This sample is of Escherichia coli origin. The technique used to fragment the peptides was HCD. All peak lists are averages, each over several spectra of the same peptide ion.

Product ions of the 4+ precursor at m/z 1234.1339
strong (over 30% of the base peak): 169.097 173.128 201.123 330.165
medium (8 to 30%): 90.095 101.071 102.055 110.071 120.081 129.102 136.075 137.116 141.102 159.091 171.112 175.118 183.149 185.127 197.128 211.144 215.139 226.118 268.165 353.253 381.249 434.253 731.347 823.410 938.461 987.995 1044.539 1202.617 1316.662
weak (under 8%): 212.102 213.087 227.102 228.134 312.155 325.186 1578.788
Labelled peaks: 175.118 y1, 434.253 y3, 1202.617 y10, 1316.662 y11, 1578.788 y13, 201.123 b2, 330.165 b3, 312.155 b3-H2O, 173.128 a2, 141.102 internal-PA-CO, 169.097 internal-PA, 171.112 internal-AV, 183.149 internal-LP-CO, 185.127 internal-AI, 211.144 internal-LP, 212.102 internal-NP, 228.134 internal-QV, 381.249 internal-PAIV, 101.071 Q immonium, 102.055 E immonium, 136.075 Y immonium
Call: SLELPAIVGTGSVTSQVKN(+0.98)DDYLILDAVNNQVYVNPTNEVIDKMR (0.20); alternatively SLELPAIVGTGSVTSQVKNDDYLILDAVNN(+0.98)QVYVNPTNEVIDKMR (0.20); alternatively SLELPAIVGTGSVTSQVKNDDYLILDAVN(+0.98)NQVYVNPTNEVIDKMR (0.20); alternatively another sequence or form (0.40)
The doubt is over which residue is modified.